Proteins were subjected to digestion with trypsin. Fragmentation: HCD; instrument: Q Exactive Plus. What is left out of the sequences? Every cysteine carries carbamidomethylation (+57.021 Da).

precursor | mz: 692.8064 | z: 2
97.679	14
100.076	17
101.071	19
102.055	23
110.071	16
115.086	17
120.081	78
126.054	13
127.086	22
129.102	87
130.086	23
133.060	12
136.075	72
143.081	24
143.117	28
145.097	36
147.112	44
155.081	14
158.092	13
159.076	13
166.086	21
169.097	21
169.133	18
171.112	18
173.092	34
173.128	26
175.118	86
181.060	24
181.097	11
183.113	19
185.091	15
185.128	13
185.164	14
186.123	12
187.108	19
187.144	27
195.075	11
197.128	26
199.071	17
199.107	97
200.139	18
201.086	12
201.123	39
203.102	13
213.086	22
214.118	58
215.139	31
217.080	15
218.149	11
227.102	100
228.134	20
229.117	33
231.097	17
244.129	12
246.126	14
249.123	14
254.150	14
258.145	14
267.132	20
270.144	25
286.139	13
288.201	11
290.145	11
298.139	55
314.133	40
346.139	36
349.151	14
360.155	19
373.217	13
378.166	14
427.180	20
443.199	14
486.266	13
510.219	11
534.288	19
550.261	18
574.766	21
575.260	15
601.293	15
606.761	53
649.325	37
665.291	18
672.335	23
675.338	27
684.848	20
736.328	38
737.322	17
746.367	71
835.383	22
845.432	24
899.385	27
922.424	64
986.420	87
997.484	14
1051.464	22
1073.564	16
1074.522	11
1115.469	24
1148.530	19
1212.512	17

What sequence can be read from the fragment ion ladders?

The precursor m/z of 692.8064 at charge 2+ translates to a neutral mass of 1383.598 Da.

y ladder as read from the C-terminus, with water plus a proton (19.018) as the base:
y1 175.118: +156.100 = R
y2 290.145: +115.027 = D
y4 550.261: +260.116 = a gap, perhaps L/I + M(+15.99), or P + Y
y5 665.291: +115.030 = D
y6 736.328: +71.037 = A
y7 899.385: +163.057 = Y
y8 986.420: +87.035 = S
y9 1115.469: +129.049 = E
y10 1212.512: +97.043 = P
Intact peptide (MH+) less the final y ion: 172.09 = a gap, perhaps A + T

b series from the N-terminal end, starting value H+ (1.007):
b2 173.092: +172.085 = a gap, perhaps A + T
b3 270.144: +97.052 = P

What the steps support is (172.085 Da)PESYAD(260.116 Da)DR; they leave the rest open.

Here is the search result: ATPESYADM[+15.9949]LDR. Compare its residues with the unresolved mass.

- AT: calculated 172.085, observed 172.085
- M[+15.9949]L: calculated 260.119, observed 260.116
The peptide's calculated mass is 1383.598 Da.

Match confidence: 0.99
Fragment matches:
  102.055 imm E
  136.075 imm Y
  145.097 a2
  155.081 b2-H2O
  158.092 y1-NH3
  173.092 b2
  175.118 y1
  270.144 b3
  290.145 y2
  314.133 int. PES
  360.155 y6-NH3^2
  486.266 y4-CH4SO
  550.261 y4
  574.766 y10-CH4SO^2
  601.293 y5-CH4SO
  606.761 y10^2
  665.291 y5
  736.328 y6
  899.385 y7
  922.424 y8-CH4SO
  986.420 y8
  1051.464 y9-CH4SO
  1115.469 y9
  1212.512 y10